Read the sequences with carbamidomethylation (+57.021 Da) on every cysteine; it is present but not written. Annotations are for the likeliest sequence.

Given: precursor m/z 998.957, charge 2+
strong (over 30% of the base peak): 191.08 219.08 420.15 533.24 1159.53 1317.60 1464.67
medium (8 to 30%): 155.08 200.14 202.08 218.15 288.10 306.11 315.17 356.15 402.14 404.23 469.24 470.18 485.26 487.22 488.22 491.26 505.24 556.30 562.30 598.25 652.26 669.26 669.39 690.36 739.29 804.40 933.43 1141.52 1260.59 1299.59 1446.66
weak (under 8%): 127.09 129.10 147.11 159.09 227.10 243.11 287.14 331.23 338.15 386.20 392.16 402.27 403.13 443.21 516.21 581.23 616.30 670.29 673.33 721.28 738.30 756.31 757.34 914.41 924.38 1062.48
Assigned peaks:
129.10  y1-H2O
147.11  y1
155.08  b2-CH4SO
159.09  imm W
191.08  a2
200.14  y2-H2O
202.08  SN internal
218.15  y2
219.08  b2
227.10  PE internal
243.11  NQ internal
287.14  QAS internal
288.10  b3-H2O
306.11  b3
315.17  SNI internal
386.20  ASNI internal
392.16  a4
402.14  b4-H2O
403.13  b4-NH3
404.23  y3
420.15  b4
491.26  y4
505.24  a5
516.21  b5-NH3
533.24  b5
562.30  y5
598.25  PEENQ internal
616.30  b6-CH4SO
673.33  y6-NH3
690.36  y6
804.40  y7
933.43  y8
1062.48  y9
1141.52  y10-H2O
1159.53  y10
1260.59  y11
1299.59  y12-H2O
1317.60  y12
1446.66  y13-H2O
1464.67  y13
Best candidate: M[+15.9949]ASNIFGTPEENQASWAK 0.99
Chemical formula: C86H129N23O30S
Theoretical neutral mass: 1995.8996 Da
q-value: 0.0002

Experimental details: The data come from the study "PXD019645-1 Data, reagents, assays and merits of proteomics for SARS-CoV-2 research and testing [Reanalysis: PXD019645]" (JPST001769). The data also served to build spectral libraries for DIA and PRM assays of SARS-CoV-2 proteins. Protease: trypsin. MS used: Orbitrap Fusion Lumos.